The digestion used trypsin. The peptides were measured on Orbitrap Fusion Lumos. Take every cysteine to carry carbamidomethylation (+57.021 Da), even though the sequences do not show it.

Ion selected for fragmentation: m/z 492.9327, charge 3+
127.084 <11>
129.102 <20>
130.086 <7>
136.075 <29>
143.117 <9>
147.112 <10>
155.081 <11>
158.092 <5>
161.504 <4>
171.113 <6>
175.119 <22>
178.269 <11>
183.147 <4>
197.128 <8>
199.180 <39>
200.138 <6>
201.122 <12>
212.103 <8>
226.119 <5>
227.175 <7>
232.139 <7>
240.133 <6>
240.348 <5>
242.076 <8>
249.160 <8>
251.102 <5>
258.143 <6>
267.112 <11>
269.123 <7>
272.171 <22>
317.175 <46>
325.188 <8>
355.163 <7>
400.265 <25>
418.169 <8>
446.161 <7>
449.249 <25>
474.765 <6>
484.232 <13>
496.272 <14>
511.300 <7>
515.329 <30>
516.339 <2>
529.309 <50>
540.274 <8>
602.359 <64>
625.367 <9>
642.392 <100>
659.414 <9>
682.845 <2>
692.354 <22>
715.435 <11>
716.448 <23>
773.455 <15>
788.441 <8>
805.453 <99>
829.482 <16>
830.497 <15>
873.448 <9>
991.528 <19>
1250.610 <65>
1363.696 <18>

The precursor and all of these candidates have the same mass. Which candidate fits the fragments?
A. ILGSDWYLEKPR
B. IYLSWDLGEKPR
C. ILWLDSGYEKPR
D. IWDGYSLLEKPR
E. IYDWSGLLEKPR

Result: A, ILGSDWYLEKPR.

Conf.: confident
Peaks accounted for: 175.119 -> y1; 272.171 -> y2; 400.265 -> y3; 529.309 -> y4; 642.392 -> y5; 805.453 -> y6; 991.528 -> y7; 496.272 -> y7++; 1250.610 -> y10; 1363.696 -> y11; 227.175 -> b2; 158.092 -> y1-NH3; 511.300 -> y4-H2O; 625.367 -> y5-NH3; 199.180 -> a2; 143.117 -> internal LG-CO; 171.113 -> internal LG; 240.133 -> internal EK-H2O; 258.143 -> internal EK; 136.075 -> Y immonium